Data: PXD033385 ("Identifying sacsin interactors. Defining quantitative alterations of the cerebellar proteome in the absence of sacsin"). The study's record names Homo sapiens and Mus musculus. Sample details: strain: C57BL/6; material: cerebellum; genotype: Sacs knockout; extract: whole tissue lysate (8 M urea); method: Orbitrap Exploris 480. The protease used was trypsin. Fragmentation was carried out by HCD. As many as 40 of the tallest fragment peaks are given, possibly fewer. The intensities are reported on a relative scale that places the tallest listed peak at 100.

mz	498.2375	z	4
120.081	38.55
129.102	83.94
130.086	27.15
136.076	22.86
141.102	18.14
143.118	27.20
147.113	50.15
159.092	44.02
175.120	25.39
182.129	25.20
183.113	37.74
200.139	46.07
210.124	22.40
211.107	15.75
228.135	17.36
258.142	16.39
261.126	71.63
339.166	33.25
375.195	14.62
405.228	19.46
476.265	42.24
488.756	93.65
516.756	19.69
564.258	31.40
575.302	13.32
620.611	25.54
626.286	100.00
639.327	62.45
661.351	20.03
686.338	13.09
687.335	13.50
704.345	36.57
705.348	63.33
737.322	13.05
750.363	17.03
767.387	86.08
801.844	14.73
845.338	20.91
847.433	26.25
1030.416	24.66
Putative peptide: LWREEEDGQWKEEQK, 90%
PTMs: none
Calculated mass: 1988.9228 Da
Precursor error: -1.0 ppm
Matched intensity: 30%
Bonds covered: 6 of 14
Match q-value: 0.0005
Source protein: Protein SEC13 homolog (Sec13, Q9D1M0)
Organism: Mus musculus
Identified fragments:
120.081	38.55 (none)
129.102	83.94 (y1-H2O)
130.086	27.15 (y1-NH3)
136.076	22.86 (none)
141.102	18.14 (none)
143.118	27.20 (none)
147.113	50.15 (y1)
159.092	44.02 (Imm-W)
175.120	25.39 (none)
182.129	25.20 (none)
183.113	37.74 (none)
200.139	46.07 (none)
210.124	22.40 (none)
211.107	15.75 (none)
228.135	17.36 (none)
258.142	16.39 (y2-NH3)
261.126	71.63 (none)
339.166	33.25 (none)
375.195	14.62 (none)
405.228	19.46 (none)
476.265	42.24 (none)
488.756	93.65 (none)
516.756	19.69 (y8++)
564.258	31.40 (y13+++)
575.302	13.32 (none)
620.611	25.54 (none)
626.286	100.00 (y14+++)
639.327	62.45 (none)
661.351	20.03 (y5)
686.338	13.09 (none)
687.335	13.50 (none)
704.345	36.57 (none)
705.348	63.33 (none)
737.322	13.05 (none)
750.363	17.03 (none)
767.387	86.08 (none)
801.844	14.73 (none)
845.338	20.91 (none)
847.433	26.25 (y6)
1030.416	24.66 (none)